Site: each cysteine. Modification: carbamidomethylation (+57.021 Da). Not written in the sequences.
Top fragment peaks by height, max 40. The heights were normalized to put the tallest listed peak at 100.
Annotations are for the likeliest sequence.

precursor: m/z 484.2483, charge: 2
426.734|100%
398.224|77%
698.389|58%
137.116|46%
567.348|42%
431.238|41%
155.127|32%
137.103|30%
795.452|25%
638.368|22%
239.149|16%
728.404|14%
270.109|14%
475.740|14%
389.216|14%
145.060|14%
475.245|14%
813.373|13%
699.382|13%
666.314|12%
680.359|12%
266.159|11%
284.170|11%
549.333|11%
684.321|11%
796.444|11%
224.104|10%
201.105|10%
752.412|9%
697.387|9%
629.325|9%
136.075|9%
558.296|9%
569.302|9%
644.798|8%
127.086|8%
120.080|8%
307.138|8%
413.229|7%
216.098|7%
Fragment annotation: 155.13 [y1 +K[+8.0142]]; 284.17 [y2 +E]; 431.24 [y3 +F]; 567.35 [y4 +K[+8.0142]]; 698.39 [y5 +M]; 398.22 [y6^2+ +P]; 426.73 [y7^2+ +G]; 270.11 [b3 +DGP]; 684.32 [b6 +MK[+8.0142]F]; 813.37 [b7 +E]; 137.12 [y1-H2O]; 266.16 [y2-H2O]; 413.23 [y3-H2O]; 549.33 [y4-H2O]; 389.22 [y6-H2O^2+]; 666.31 [b6-H2O]; 145.06 [a2]; 475.25 [prec-H2O^2+]; 475.74 [prec-NH3^2+]; 120.08 [immonium F]
Proposed peptide: DGPMK[+8.0142]FEK[+8.0142] [almost certain]
Intensity explained: 69%
Cleavages seen: 7 of 7
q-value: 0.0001
Protein: Protein LSM14 homolog A (LSM14A, Q8ND56)
Position in protein: 287-294
Organism: Homo sapiens
Order not fixed by the main ion series: none

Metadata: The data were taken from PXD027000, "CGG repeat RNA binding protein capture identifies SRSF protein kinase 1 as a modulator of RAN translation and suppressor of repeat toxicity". This sample is of Homo sapiens origin. Triplex SILAC HEK293T, PP7-tagged RNA baits captured with PCP-3xFLAG on M2 FLAG beads; on-bead DTT reduction and trypsin digestion; 50 cm PepMap C18 nano-LC, 180 min gradient; Orbitrap Fusion. The peptides result from digestion with trypsin. The peptide ions were fragmented by HCD; the mass spectrometer was Orbitrap Fusion.